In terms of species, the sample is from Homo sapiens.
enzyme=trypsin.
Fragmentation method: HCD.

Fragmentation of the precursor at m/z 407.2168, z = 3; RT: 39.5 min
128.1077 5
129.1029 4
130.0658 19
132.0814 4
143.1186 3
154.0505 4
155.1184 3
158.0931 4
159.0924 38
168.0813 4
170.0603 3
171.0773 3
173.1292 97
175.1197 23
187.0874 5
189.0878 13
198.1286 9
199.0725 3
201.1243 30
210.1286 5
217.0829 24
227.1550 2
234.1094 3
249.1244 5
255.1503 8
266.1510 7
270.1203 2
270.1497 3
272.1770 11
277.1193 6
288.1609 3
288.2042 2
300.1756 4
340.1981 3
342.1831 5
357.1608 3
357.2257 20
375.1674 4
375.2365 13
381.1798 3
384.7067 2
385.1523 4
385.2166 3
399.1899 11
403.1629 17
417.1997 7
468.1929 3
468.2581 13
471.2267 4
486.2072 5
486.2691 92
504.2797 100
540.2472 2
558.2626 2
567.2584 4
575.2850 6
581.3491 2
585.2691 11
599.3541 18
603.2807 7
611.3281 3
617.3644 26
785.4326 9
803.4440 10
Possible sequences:
#1 TVSEWLESIR, very high, 99%
Modifications: none | Formula: C54H86N14O18 | Mass error: +3.4 ppm | Share of listed intensity explained: 76% | Protein: Ephrin type-A receptor 1 (EPHA1, P21709) | Taxon: Homo sapiens | Neutral mass: 1218.629 Da | Order taken from the database: T1-V2, S3-E4
Fragment ions:
158.0931 y1-NH3+
159.0924 imm(W)
173.1292 a2+
175.1197 y1+
189.0878 internal SE-CO
199.0725 internal SE-H2O
201.1243 b2+
217.0829 internal SE
288.2042 y2+
357.2257 y3-H2O+
375.2365 y3+
385.1523 internal SEW-H2O
399.1899 b4-H2O+
403.1629 internal SEW
417.1997 b4+
486.2691 y4-H2O+
504.2797 y4+
575.2850 a5+
585.2691 b5-H2O+
599.3541 y5-H2O+
603.2807 b5+
617.3644 y5+
785.4326 y6-H2O+
803.4440 y6+